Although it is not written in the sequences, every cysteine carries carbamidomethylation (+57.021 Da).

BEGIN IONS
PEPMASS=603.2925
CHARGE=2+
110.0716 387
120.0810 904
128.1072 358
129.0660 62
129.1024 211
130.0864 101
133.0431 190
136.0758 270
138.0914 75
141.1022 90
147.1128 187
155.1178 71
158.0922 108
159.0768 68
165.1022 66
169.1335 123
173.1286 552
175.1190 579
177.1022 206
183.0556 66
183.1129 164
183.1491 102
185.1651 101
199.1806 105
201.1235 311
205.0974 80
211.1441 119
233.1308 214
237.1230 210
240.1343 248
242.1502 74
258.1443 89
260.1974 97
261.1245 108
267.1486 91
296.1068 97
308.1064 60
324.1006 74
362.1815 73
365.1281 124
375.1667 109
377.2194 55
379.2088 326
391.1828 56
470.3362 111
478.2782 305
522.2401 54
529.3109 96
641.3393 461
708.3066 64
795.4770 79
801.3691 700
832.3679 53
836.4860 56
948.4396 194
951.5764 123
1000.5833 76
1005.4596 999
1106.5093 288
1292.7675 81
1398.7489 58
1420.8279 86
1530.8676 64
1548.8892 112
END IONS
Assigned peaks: 175.1190 -> y1, 379.2088 -> y3, 478.2782 -> y4, 641.3393 -> y5, 801.3691 -> y6, 948.4396 -> y7, 1005.4596 -> y8, 1106.5093 -> y9, 201.1235 -> b2, 258.1443 -> b3, 158.0922 -> y1-NH3, 362.1815 -> y3-NH3, 183.1129 -> b2-H2O, 240.1343 -> b3-H2O, 173.1286 -> a2, 159.0768 -> internal TG, 177.1022 -> internal GF-CO, 205.0974 -> internal GF, 296.1068 -> internal CY-CO, 308.1064 -> internal FC, 324.1006 -> internal CY, 365.1281 -> internal GFC, 120.0810 -> imm F, 133.0431 -> imm C(cam), 136.0758 -> imm Y
First choice: VTGFCYVGFR
Estimated confidence: almost certain, 99%
Modified residues: only the fixed ones; Molecular formula: C56H80N14O14S; Calculated monoisotopic mass: 1204.5699 Da; Precursor mass error: +0.4 ppm; Intensity explained: 63%; Backbone bonds with an ion: 8 of 9; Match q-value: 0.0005; Precursor neutral mass: 1204.570 Da; Residues whose order the peaks leave open: G8-F9

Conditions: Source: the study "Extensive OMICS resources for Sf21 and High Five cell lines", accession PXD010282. The study's record names Spodoptera frugiperda and Trichoplusia ni. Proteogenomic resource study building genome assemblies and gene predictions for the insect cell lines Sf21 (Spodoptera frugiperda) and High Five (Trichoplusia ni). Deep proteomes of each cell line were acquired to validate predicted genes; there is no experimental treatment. Sample details: strain: Sf21; material: cells; extract: tryptic peptides, high pH reversed-phase prefractionated; method: MaxQuant Andromeda peak list, HCD FTMS. Proteolysis was carried out with trypsin. Where isotope peaks gave a fragment's charge, it was converted to its singly charged m/z.